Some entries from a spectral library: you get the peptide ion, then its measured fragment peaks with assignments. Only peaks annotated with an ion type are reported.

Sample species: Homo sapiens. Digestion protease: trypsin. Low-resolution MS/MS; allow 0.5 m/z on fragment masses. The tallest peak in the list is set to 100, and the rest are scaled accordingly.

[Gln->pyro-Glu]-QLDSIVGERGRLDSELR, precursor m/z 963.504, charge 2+
175.02, 4.38 y1
288.24, 8.53 y2
486.30, 2.98 y4-H2O
504.26, 14.79 y4
505.29, 3.87 y4 isotope
619.18, 2.74 y5
732.35, 2.40 y6
793.93, 16.93 y14++
945.42, 14.64 y8
954.96, 100.00 precursor-H2O++
1405.77, 3.34 b13-NH3
1422.81, 10.74 b13
1423.72, 5.65 b13 isotope
1638.82, 2.32 b15
How sure: confident

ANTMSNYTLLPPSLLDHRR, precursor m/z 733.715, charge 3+
157.05, 20.67 y1-H2O
175.10, 39.40 y1
186.05, 40.99 b2
269.09, 27.88 b3-H2O
287.15, 39.40 b3
468.25, 41.11 y3
546.21, 84.91 y9++ or b10-H2O++
602.30, 23.57 y10++
658.87, 16.69 y11++
709.90, 53.91 y12++
790.94, 31.18 y13++
848.44, 31.62 y14++
866.46, 17.91 b16++
883.43, 18.13 b8
891.92, 100.00 y15++
935.39, 12.98 b17++
957.50, 38.89 y16++
1008.01, 22.83 y17++
1090.50, 24.12 y9
How sure: confident